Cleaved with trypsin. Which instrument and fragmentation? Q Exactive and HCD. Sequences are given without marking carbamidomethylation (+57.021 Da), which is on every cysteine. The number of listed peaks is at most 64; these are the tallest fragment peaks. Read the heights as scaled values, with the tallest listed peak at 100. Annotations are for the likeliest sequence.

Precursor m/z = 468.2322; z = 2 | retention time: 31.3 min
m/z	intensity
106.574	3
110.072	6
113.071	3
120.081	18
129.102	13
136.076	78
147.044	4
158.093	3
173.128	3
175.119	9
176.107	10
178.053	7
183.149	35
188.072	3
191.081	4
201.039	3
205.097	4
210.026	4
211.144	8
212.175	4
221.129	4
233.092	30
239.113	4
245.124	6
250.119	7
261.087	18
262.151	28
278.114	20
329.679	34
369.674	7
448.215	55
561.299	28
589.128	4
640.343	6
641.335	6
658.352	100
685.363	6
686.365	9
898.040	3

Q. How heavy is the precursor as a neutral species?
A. Result 934.450 Da; calc: (m/z − 1.00728) × 2.

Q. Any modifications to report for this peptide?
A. No modification to report.

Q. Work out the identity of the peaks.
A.
- y1 +R, 175.119
- y2 +S, 262.151
- y4 +GE, 448.215
- y5 +I, 561.299
- y6 +P, 658.352
- y6²⁺, 329.679
- b2 +YN, 278.114
- y1-NH3, 158.093
- y2-NH3, 245.124
- y6-H2O, 640.343
- b2-NH3, 261.087
- a2, 250.119
- internal PI-CO, 183.149
- internal PI, 211.144
- Imm-Y, 136.076

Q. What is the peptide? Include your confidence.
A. YNPIGESR (prob. 99%)